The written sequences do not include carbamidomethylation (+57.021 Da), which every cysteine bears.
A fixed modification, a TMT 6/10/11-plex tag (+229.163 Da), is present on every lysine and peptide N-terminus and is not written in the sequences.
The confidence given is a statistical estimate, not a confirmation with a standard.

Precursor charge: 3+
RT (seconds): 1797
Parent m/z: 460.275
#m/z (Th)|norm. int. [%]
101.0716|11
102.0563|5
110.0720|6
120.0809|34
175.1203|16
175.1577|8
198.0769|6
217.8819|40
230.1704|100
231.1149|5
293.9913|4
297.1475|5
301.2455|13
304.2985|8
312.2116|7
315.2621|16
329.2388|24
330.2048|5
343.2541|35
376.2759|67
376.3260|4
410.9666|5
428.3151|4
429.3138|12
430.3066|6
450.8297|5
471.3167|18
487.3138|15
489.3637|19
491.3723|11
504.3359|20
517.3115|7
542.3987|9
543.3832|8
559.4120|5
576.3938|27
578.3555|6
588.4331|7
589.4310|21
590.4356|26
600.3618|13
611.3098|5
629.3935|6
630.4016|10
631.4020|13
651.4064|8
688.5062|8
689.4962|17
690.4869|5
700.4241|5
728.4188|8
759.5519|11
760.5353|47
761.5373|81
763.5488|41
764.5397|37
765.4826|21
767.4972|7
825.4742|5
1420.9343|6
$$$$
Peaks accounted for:
ion	m/z
imm Q	101.07
imm E	102.06
imm F	120.08
whole tag	230.17
a_1+	315.26
b_1+	343.25
y_1+	376.28
b_2+	471.32
y_2-NH3+	487.31
y_2+	504.34
b_3+	600.36
y_3+	651.41
a_4+	700.42
b_4+	728.42
Sequences that fit:
- IQEQFQK (confidence 0.99)
PTMs: only the fixed ones
Monoisotopic mass: 1377.8022 Da
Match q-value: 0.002
Neutral mass: 1377.803 Da
Order not shown by the fragments: none

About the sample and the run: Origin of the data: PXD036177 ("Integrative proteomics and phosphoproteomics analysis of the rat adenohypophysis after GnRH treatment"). Sample source (organism): Rattus norvegicus. Sample details: material: adenohypophysis; multiplexed conditions: negative control and GnRH (gonadorelin) treated. Proteolysis was carried out with trypsin. MS2 spectra: HCD, acquired on Q Exactive HF.